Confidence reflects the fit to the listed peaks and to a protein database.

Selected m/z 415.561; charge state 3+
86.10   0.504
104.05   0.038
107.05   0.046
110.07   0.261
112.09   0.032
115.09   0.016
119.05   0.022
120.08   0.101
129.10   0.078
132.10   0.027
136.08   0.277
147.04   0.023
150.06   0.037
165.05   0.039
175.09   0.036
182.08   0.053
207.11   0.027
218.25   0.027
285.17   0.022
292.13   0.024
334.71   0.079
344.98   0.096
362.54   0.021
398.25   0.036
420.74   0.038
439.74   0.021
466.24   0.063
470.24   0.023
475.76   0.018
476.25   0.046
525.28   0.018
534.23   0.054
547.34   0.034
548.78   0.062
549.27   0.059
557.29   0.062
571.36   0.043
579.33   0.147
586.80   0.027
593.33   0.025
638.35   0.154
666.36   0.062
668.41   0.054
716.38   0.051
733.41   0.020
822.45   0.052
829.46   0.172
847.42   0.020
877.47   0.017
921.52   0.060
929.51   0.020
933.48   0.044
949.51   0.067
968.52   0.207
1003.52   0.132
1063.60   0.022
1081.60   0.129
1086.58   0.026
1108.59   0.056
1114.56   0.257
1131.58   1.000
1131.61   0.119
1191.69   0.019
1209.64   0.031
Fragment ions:
mz,ion
1131.58,y8
86.10,imm(L/I)
136.08,imm(Y)
110.07,imm(H)
1114.56,y8-NH3
638.35,a5
579.33,y4
1003.52,y7
466.24,y3
666.36,b5
182.08,y1
716.38,y5
104.05,imm(M)
398.25,b3
112.09,imm(R-NH3)
292.13,y2-H2O
1063.60,b8
285.17,internal-QR
847.42,y6
Top hit: IQRMHLRQY
Match confidence: 99%
Mods: none
Molecular formula: C54H89N19O13S
Calculated mass: 1243.6608 Da
Share of listed intensity explained: 58%
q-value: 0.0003
Precursor neutral mass: 1243.661 Da
Order not shown by the fragments: R7-Q8

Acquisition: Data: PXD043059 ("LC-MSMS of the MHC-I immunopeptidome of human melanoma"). Sample species: Homo sapiens. Sample details: extract: MHC class I immunoprecipitated peptides. Enzyme: none (no digestion step). Instrument for these spectra: orbitrap.